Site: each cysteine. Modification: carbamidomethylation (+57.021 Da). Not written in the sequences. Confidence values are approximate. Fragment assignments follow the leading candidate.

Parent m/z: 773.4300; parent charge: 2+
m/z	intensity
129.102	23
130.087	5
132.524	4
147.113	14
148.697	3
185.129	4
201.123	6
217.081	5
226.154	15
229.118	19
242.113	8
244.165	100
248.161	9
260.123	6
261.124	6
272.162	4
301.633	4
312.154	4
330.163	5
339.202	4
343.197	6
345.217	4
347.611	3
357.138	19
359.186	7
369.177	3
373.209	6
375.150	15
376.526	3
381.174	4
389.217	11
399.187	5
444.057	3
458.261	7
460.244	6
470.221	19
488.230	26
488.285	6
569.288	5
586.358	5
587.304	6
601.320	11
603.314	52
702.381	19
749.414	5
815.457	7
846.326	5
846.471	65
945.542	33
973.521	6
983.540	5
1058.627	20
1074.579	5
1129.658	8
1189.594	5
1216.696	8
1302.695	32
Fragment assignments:
mz,ion
244.165,y(2)
846.471,y(7)
603.314,int. PYKVD
945.542,y(8)
1302.695,b(12)
488.230,b(5)
129.102,y(1)-H2O
1058.627,y(9)
229.118,b(2)
470.221,b(5)-H2O
226.154,y(2)-H2O
375.150,int. DTSA
147.113,y(1)
601.320,b(6)
389.217,int. PYK
1216.696,y(11)
1129.658,y(10)
242.113,int. TSA-H2O
359.186,y(3)
458.261,y(4)
261.124,int. PY
343.197,int. KVD
373.209,int. TSAI
201.123,a(2)
260.123,int. TSA
488.285,int. VPYK
399.187,b(4)-H2O
586.358,y(5)
217.081,int. DT
130.087,y(1)-NH3
749.414,y(6)
330.163,b(3)
272.162,int. SAI
312.154,b(3)-H2O
185.129,int. AI
Peptide candidates: {"LDTSAIVPYKVDPK": "weak", "IDTSAIVPYKVDPK": "weak"}
The sequence fits with Ile and with Leu.
Precursor neutral mass: 1544.845 Da

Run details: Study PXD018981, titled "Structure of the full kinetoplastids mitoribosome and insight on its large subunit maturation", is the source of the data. Organisms in this study: Leishmania tarentolae and Trypanosoma cruzi cruzi. Protease used: trypsin. Measurements were performed with Q Exactive as the instrument.